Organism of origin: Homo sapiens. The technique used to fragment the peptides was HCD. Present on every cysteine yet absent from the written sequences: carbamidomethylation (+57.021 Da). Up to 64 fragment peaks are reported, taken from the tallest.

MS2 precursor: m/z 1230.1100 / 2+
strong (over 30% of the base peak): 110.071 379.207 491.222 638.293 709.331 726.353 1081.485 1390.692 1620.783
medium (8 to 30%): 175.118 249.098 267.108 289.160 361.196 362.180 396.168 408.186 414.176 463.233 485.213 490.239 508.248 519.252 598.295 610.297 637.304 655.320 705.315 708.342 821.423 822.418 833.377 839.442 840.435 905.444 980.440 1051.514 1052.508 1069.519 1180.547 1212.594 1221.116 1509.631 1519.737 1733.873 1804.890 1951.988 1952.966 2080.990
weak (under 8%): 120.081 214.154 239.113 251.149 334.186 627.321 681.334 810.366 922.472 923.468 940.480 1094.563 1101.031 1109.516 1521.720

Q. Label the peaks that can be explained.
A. 175.118 [y1 +R], 289.160 [y2 +N], 519.252 [y4 +TE], 705.315 [y6 +GE], 833.377 [y7 +Q], 980.440 [y8 +F], 1081.485 [y9 +T], 1180.547 [y10 +V], 1390.692 [y12 +PL], 1519.737 [y13 +E], 1620.783 [y14 +T], 1733.873 [y15 +I], 1804.890 [y16 +A], 1951.988 [y17 +F], 2080.990 [y18 +E], 379.207 [b3 +QLH], 508.248 [b4 +E], 655.320 [b5 +F], 726.353 [b6 +A], 839.442 [b7 +I], 940.480 [b8 +T], 1069.519 [b9 +E], 1101.031 [y19-NH3++], 361.196 [b3-H2O], 362.180 [b3-NH3], 490.239 [b4-H2O], 491.222 [b4-NH3], 637.304 [b5-H2O], 638.293 [b5-NH3], 708.342 [b6-H2O], 709.331 [b6-NH3], 821.423 [b7-H2O], 822.418 [b7-NH3], 922.472 [b8-H2O], 923.468 [b8-NH3], 1051.514 [b9-H2O], 1052.508 [b9-NH3], 214.154 [a2], 627.321 [a5], 1221.116 [parent-H2O++], 239.113 [int(HE-CO)], 249.098 [int(HE-H2O)], 251.149 [int(LH)], 267.108 [int(HE)], 396.168 [int(HEF-H2O)], 414.176 [int(HEF)], 485.213 [int(HEFA)], 110.071 [Imm-H], 120.081 [Imm-F]

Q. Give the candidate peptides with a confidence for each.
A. QLHEFAITEPLVTFQGETENR - near certain, 99%

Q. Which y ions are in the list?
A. y1, y2, y4, y6, y7, y8, y9, y10, y12, y13, y14, y15, y16, y17 and y18.

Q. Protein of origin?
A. Centrosomal protein of 55 kDa (CEP55, Q53EZ4), residues 399 to 419.

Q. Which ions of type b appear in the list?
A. b3, b4, b5, b6, b7, b8 and b9.

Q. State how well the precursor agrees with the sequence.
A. The calculated m/z is 1230.1137, so the error is -3.0 ppm.